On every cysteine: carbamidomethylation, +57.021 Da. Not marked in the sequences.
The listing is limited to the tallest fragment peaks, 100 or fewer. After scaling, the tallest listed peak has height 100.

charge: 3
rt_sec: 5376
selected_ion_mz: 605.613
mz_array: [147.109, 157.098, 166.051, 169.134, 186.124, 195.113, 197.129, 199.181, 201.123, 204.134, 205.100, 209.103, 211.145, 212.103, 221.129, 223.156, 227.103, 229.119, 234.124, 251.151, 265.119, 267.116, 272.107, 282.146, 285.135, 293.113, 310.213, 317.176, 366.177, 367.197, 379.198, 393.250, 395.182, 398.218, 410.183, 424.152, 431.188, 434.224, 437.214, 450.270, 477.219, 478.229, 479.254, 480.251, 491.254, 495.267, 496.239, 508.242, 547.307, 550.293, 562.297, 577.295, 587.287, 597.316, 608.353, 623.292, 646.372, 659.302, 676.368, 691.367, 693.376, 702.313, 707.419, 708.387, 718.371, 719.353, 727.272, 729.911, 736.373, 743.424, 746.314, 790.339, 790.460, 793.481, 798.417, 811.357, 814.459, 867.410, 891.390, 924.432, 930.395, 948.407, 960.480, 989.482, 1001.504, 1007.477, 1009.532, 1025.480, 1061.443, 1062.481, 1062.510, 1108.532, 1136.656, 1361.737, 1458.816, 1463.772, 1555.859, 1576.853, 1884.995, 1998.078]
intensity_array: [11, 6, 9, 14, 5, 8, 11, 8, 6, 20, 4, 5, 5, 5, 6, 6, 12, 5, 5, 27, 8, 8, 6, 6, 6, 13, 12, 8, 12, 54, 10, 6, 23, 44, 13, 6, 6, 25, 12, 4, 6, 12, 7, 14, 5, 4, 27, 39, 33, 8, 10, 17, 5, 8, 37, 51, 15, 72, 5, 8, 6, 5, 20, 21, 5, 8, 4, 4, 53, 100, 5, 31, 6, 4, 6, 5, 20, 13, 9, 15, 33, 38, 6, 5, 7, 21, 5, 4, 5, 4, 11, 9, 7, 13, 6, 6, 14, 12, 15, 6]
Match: WAHIDLMGTMYEYGK [high, 99%]
Modifications: none; Matched intensity: 37%; Backbone bonds with an ion: 10 of 14; Measured neutral mass: 1813.817 Da; Termini: one end was not made by the enzyme; Order not shown by the fragments: W1-H3, I4-D5, G14-K15
Labelled peaks: 659.302 y5+; 367.197 y3+; 736.373 b6+; 623.292 b5+; 948.407 y8+; 930.395 y8-H2O+; 790.339 y6+; 496.239 y4+; 395.182 b3+; 1007.477 b9-H2O+; 204.134 y2+; 924.432 b8+; 867.410 b7+; 478.229 y4-H2O+; 437.214 int AHID; 366.177 int HID; 891.390 y7+; 424.152 int MYE; 718.371 b6-H2O+; 1061.443 y9-H2O+; 186.124 y2-H2O+; 702.313 y12-NH3++; 1025.480 b9+

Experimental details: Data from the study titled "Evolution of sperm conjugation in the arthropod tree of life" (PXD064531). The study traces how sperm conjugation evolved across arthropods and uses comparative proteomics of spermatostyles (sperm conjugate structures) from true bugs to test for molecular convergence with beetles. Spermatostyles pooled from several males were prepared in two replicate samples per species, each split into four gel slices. Recorded for this sample: organism: Cuerna striata; material: spermatostyles (pooled from several males); extract: SDS-PAGE gel slice, in-gel tryptic digest; fraction: gel slice 3. The protease used was trypsin. What were the spectra measured on? Orbitrap Fusion Lumos.